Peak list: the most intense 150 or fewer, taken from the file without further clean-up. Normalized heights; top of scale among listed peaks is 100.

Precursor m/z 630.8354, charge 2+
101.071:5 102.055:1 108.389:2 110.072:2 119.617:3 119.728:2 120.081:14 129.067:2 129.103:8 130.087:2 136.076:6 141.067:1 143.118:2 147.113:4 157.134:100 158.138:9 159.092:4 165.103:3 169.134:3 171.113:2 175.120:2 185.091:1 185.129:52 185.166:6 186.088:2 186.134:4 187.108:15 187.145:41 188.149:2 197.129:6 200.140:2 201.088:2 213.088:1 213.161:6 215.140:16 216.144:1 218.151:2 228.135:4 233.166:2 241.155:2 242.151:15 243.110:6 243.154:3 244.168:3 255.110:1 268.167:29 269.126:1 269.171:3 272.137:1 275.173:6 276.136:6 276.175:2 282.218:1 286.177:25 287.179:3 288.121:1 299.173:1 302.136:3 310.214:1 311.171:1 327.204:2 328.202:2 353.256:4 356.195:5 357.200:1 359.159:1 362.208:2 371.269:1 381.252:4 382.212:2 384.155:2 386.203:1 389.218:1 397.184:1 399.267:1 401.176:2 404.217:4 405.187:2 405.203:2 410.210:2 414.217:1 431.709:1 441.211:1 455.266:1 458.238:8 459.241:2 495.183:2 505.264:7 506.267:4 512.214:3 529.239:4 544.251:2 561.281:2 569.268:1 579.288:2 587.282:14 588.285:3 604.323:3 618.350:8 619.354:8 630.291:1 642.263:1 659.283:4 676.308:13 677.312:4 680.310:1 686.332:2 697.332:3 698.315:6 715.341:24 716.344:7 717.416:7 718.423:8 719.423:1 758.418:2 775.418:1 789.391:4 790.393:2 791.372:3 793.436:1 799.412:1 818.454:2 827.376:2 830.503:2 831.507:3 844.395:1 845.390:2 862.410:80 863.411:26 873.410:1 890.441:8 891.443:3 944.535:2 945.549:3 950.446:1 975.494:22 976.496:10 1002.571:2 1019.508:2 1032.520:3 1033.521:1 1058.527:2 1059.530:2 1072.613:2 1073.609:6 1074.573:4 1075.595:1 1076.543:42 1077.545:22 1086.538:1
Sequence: AITIFQERDPA, secure
Modified residues: none
Neutral mass: 1259.656 Da
Peptide ends: one end was not made by the enzyme
Order not fixed by the main ion series: A1-I2, P10-A11
Assignments: 101.071 -> immonium Q, 102.055 -> immonium E, 120.081 -> immonium F, 157.134 -> a2, 158.138 -> a2 iso1, 185.129 -> b2, 186.134 -> b2 iso1, 187.108 -> y2, 187.145 -> int(IT-CO), 188.149 -> int(IT-CO) iso1, 197.129 -> int(IT-H2O), 213.088 -> int(DP), 215.140 -> int(IT), 216.144 -> int(IT) iso1, 268.167 -> b3-H2O, 269.171 -> b3-H2O iso1, 272.137 -> int(RD), 276.136 -> int(FQ), 286.177 -> b3, 287.179 -> b3 iso1, 302.136 -> y3, 362.208 -> int(TIF), 371.269 -> a4, 381.252 -> b4-H2O, 389.218 -> int(IFQ), 399.267 -> b4, 431.709 -> y7(2+), 441.211 -> y4-NH3, 458.238 -> y4, 459.241 -> y4 iso1, 529.239 -> int(QERD), 561.281 -> int(FQER), 569.268 -> y5-H2O, 587.282 -> y5, 588.285 -> y5 iso1, 697.332 -> y6-H2O, 698.315 -> y6-NH3, 715.341 -> y6, 716.344 -> y6 iso1, 844.395 -> y7-H2O, 845.390 -> y7-NH3, 862.410 -> y7, 863.411 -> y7 iso1, 975.494 -> y8, 976.496 -> y8 iso1, 1058.527 -> y9-H2O, 1059.530 -> y9-H2O iso1, 1074.573 -> b9, 1076.543 -> y9, 1077.545 -> y9 iso1

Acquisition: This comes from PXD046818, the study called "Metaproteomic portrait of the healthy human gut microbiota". Sample details: organism: human gut metagenome; material: feces; clinical group: healthy. Protease: trypsin. Precursors were fragmented using HCD; instrument: orbitrap.